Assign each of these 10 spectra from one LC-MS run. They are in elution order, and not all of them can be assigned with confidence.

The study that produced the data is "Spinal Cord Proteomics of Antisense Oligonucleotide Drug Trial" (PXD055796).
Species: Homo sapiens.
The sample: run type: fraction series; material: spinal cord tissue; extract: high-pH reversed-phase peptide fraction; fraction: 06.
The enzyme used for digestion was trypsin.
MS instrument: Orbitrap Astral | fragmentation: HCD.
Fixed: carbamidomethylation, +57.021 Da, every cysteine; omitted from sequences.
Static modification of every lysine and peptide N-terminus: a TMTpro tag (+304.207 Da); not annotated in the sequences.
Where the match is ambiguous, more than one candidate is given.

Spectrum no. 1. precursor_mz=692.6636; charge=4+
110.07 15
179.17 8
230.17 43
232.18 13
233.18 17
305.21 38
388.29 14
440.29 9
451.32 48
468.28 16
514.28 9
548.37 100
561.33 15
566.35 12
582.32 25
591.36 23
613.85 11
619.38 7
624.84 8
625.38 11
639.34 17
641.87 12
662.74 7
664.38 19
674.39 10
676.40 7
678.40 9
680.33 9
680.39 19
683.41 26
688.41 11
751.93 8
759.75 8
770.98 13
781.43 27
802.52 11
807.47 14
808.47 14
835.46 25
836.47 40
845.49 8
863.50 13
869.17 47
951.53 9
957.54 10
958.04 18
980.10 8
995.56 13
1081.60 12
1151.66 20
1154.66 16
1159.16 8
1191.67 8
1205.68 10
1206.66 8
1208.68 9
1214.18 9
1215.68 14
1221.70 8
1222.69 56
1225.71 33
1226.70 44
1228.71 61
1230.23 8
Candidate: STGKEN[+0.9840]KITITNDK picked at isotope +1 (0.65)
Annotated peaks: whole tag at 305.21, y1 at 451.32, y2 at 566.35, b8^3 at 591.36, b6^2 at 613.85, b10^3 at 662.74, y3 at 680.39, y8^2 at 770.98, y4 at 781.43, y6 at 995.56, b6-18 at 1208.68, b6 at 1226.70

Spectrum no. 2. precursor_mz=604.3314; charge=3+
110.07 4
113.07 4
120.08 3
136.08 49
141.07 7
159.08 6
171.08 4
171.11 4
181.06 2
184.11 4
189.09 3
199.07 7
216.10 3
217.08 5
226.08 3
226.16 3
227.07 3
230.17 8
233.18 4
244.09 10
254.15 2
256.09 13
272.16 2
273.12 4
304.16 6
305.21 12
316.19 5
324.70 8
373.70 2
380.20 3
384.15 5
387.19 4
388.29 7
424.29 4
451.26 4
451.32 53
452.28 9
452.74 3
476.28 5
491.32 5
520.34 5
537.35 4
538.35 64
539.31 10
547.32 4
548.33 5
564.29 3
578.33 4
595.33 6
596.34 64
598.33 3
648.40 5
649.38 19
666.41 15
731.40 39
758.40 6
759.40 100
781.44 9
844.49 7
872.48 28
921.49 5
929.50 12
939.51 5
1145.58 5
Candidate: FSGYLGTDQSK (0.99)
Annotated peaks: imm. F at 120.08, imm. Y at 136.08, internal GT-18 at 141.07, internal GT at 159.08, internal LG at 171.11, internal TD-28 at 189.09, internal TD-18 at 199.07, internal QS at 216.10, internal TD at 217.08, y1^2 at 226.16, internal DQ at 244.09, internal LGT-18 at 254.15, internal LGT at 272.16, whole tag at 305.21, y3-18^2 at 324.70, internal LGTD at 387.19, a1 at 424.29, y1 at 451.32, b1 at 452.28, y2-18 at 520.34, y2 at 538.35, b2 at 539.31, b3-18 at 578.33, b3 at 596.34, precursor-18^3 at 598.33, y3-18 at 648.40, y3-17 at 649.38, y3 at 666.41, a4 at 731.40, b4 at 759.40, y4 at 781.44, a5 at 844.49, b5 at 872.48, y6-18 at 921.49, b6 at 929.50, y6 at 939.51, b8 at 1145.58

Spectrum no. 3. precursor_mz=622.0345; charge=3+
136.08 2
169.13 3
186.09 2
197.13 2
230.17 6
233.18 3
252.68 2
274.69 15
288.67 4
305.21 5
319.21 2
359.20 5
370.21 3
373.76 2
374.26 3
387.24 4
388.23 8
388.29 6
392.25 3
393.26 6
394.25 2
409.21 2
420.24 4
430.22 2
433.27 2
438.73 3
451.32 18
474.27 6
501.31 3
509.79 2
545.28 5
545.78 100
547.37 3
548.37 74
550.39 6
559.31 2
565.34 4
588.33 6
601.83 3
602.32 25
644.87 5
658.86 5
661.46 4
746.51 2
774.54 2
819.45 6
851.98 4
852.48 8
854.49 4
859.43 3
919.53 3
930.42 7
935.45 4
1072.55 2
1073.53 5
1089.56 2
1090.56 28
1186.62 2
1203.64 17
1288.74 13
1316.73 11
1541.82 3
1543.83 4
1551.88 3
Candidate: RDWNVDLIPK (0.99)
Annotated peaks: y2^2 at 274.69, b2^2 at 288.67, whole tag at 305.21, b4-17^2 at 430.22, b4^2 at 438.73, y1 at 451.32, b6^2 at 545.78, y2 at 548.37, b2-17 at 559.31, b7^2 at 602.32, b8^2 at 658.86, y3 at 661.46, y4 at 774.54, b4-17 at 859.43, b6-18 at 1072.55, b6-17 at 1073.53, b6 at 1090.56, b7-17 at 1186.62, b7 at 1203.64, a8 at 1288.74, b8 at 1316.73

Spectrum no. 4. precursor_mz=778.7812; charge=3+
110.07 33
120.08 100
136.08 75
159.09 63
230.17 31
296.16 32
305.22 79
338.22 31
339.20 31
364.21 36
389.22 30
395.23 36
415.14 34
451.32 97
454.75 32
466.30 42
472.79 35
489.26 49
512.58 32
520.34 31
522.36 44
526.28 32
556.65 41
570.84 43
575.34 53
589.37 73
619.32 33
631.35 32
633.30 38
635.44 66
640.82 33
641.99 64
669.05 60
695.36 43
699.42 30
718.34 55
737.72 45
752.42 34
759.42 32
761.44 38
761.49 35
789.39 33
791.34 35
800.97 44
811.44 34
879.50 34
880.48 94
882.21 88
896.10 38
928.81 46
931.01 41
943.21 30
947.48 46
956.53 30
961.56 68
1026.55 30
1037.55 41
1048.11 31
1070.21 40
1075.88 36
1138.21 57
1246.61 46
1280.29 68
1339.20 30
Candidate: GINYQPPTVVPGGDLAK (0.90)
Annotated peaks: imm. Y at 136.08, whole tag at 305.22, y1 at 451.32, y2 at 522.36, b3 at 589.37, y3 at 635.44, b4 at 752.42, b5 at 880.48, y7 at 961.56

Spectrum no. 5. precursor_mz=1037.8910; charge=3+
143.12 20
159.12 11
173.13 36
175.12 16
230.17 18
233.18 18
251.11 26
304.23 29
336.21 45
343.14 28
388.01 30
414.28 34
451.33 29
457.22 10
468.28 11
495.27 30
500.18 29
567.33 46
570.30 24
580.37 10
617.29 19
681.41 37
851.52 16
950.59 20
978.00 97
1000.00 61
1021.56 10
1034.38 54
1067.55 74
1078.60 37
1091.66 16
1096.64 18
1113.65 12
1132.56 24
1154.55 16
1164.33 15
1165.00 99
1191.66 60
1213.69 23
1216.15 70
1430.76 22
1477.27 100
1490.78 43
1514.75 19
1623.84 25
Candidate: YFDNSFRPVPLEQTYVGITEK (0.90)
Annotated peaks: y1 at 451.33, b1 at 468.28, y2 at 580.37, y3 at 681.41, y5 at 851.52, y6 at 950.59, b14^2 at 1000.00, y7-17 at 1096.64, y7 at 1113.65, y18^2 at 1191.66, b18^2 at 1216.15, b9 at 1430.76, b11-17 at 1623.84

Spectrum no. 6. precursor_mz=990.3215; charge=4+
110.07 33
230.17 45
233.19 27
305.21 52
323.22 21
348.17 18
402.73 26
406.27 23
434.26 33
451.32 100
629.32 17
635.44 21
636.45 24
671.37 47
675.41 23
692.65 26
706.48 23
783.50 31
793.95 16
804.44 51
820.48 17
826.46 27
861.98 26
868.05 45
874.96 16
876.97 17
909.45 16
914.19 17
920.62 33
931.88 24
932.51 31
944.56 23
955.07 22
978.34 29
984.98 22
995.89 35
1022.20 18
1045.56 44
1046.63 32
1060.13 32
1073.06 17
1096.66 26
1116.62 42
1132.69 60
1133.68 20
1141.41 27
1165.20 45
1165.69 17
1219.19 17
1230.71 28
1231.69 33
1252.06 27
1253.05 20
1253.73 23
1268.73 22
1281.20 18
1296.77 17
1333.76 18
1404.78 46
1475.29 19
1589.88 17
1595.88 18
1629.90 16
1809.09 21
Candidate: ELQEQLARQQ[+0.9840]VHVELDVAKPDLTAALK picked at isotope +2 (0.45); ELQEQLARQ[+0.9840]QVHVELDVAKPDLTAALK picked at isotope +2 (0.35); ELQEQLARQQVHVELDVAKPDLTAALK picked at isotope +3 (0.10)
A deamidated peptide is hard to tell from a heavier isotope of the unmodified one.
Annotated peaks, assuming the first: imm. H at 110.07, whole tag at 305.21, a1 at 406.27, b1 at 434.26, y1 at 451.32, y3 at 635.44, y3 iso1 at 636.45, b3 at 675.41, y4 at 706.48, b4 at 804.44, y11^2 at 868.05, b12-17^2 at 874.96, y6 at 920.62, b5 at 932.51, b15-17^2 at 1045.56, y14^2 at 1046.63, b7 at 1116.62, y8 at 1132.69, y19-18^2 at 1333.76

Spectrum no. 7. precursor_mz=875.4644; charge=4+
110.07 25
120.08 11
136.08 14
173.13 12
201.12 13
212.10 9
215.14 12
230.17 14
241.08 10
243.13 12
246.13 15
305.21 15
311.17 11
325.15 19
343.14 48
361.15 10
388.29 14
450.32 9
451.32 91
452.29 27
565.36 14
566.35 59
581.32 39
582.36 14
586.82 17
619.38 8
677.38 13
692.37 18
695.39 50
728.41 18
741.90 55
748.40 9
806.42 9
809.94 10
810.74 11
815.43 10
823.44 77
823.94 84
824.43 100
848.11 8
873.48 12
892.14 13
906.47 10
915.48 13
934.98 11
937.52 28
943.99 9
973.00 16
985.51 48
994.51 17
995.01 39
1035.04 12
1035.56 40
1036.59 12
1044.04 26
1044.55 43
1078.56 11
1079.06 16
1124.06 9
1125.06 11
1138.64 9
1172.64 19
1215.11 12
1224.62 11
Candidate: FEPPLFHPNVYPSGTVCLSILEEDK picked at isotope +2 (0.99)
Annotated peaks: imm. H at 110.07, imm. F at 120.08, imm. Y at 136.08, internal TV-28 at 173.13, internal TV at 201.12, internal PN at 212.10, internal LE-28 at 215.14, internal LE at 243.13, whole tag at 305.21, internal PNV at 311.17, internal TVC-18 at 343.14, internal TVC at 361.15, y1 at 451.32, b1 at 452.29, y2 at 566.35, b2 at 581.32, b7^2 at 586.82, y3-18 at 677.38, b9^2 at 692.37, y3 at 695.39, b10^2 at 741.90, y4-18 at 806.42, b11^2 at 823.44, b11^2 iso1 at 823.94, y4 at 824.43, b13-18^2 at 906.47, b13^2 at 915.48, b14-18^2 at 934.98, y5 at 937.52, b14^2 at 943.99, b15-18^2 at 985.51, b15^2 at 994.51, b15^2 iso1 at 995.01, b16-18^2 at 1035.04, b16^2 at 1044.04, b16^2 iso1 at 1044.55, b17^2 at 1124.06, b7 at 1172.64, b19-18^2 at 1215.11

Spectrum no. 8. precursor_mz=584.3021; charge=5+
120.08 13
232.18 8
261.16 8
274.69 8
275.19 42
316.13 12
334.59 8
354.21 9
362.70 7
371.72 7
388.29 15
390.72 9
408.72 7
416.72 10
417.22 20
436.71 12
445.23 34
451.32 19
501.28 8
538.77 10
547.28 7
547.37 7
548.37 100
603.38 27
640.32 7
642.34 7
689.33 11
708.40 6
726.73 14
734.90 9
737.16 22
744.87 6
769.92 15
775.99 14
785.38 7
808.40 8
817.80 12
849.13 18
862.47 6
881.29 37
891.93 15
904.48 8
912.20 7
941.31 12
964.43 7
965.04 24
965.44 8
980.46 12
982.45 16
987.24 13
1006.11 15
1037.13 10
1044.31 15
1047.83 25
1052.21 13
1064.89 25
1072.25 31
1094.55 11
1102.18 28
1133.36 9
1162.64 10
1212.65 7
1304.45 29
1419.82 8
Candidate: ALNCCGLAGGVEQFISDICPK (0.90)
Annotated peaks: imm. F at 120.08, y2^2 at 274.69, y1 at 451.32, y2 at 548.37, b3 at 603.38, y8^2 at 642.34, y3 at 708.40, b6 at 980.46

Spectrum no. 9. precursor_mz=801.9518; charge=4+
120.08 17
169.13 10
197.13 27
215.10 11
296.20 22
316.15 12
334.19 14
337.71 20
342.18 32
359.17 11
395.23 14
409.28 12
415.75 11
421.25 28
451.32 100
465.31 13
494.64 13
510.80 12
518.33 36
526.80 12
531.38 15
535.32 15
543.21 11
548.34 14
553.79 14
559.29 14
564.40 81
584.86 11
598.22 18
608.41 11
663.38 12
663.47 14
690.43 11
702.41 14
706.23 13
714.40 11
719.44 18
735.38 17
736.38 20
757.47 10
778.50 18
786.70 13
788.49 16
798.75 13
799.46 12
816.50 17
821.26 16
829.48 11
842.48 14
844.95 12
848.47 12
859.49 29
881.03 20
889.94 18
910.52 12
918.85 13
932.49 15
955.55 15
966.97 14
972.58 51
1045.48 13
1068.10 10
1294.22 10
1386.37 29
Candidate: VN[+0.9840]PSRLPVVIGGLLDVDCSEDVIK picked at isotope +1 (0.90)
Annotated peaks: internal PVV at 296.20, internal LPVV at 409.28, b5-18^2 at 421.25, y1 at 451.32, b7-17^2 at 526.80, b7^2 at 535.32, y2 at 564.40, y3 at 663.47, b11^2 at 719.44, y4 at 778.50, b5-17 at 842.48, b5 at 859.49, b6-17 at 955.55, b6 at 972.58

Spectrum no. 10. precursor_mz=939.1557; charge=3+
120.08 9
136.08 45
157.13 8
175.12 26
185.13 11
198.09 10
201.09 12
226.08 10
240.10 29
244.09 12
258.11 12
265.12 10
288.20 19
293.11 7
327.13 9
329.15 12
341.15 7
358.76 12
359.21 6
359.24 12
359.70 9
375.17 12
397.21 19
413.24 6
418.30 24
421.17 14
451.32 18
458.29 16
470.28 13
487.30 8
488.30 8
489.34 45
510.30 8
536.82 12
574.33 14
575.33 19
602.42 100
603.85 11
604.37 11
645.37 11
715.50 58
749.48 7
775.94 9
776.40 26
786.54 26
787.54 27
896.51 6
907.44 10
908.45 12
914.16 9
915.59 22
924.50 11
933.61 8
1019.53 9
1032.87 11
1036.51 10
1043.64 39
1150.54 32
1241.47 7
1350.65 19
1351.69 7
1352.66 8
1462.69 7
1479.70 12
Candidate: LAILAEQYEQSINEMMASQALR picked at isotope +2 (0.99)
Annotated peaks: imm. Y at 136.08, internal AI-28 at 157.13, y1 at 175.12, internal AI at 185.13, internal AE at 201.09, internal NE-18 at 226.08, internal EQ-18 at 240.10, internal NE at 244.09, internal EQ at 258.11, internal YE-28 at 265.12, y2 at 288.20, internal YE at 293.11, internal AEQ at 329.15, y3 at 359.24, b1 at 418.30, internal EQY at 421.17, y4-17 at 470.28, y4 at 487.30, b2 at 489.34, y5 at 574.33, y5 iso1 at 575.33, b3 at 602.42, y6 at 645.37, b4 at 715.50, y7 at 776.40, b5 at 786.54, b5 iso1 at 787.54, y8 at 907.44, y8 iso1 at 908.45, b6 at 915.59, y9 at 1036.51, b7 at 1043.64, y10 at 1150.54, y12 at 1350.65